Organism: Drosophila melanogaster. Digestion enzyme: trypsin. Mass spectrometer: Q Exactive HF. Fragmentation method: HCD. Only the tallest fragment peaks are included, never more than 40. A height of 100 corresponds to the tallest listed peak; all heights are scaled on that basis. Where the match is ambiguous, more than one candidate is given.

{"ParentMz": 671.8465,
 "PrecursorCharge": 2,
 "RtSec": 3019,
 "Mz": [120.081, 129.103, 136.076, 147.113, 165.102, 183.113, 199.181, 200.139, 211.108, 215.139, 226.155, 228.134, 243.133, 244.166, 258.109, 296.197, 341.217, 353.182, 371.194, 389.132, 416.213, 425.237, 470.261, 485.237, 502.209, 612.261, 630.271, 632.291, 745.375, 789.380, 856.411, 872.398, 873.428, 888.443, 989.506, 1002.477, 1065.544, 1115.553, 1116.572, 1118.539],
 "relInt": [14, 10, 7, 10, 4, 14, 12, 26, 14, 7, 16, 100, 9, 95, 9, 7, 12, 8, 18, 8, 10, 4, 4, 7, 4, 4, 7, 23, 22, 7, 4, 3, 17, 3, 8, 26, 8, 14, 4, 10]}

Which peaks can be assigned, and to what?
147.11 y1 | 244.17 y2 | 416.21 y4 | 632.29 y6 | 745.38 y7 | 873.43 y8 | 1002.48 y9 | 1115.55 y10 | 228.13 b2 | 341.22 b3 | 470.26 b4 | 129.10 y1-H2O | 226.16 y2-H2O | 856.41 y8-NH3 | 211.11 b2-NH3 | 200.14 a2 | 215.14 internal IE-CO | 243.13 internal IE | 258.11 internal EQ | 353.18 internal IEQ-H2O | 371.19 internal IEQ | 389.13 internal SEGD | 485.24 internal NIEQ

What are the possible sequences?
1) INIEQISEGDPK (very high, 99%)

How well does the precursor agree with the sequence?
Referenced to the computed m/z of 671.8461, the error is +0.6 ppm.

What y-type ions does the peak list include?
y1, y2, y4, y6, y7, y8, y9 and y10.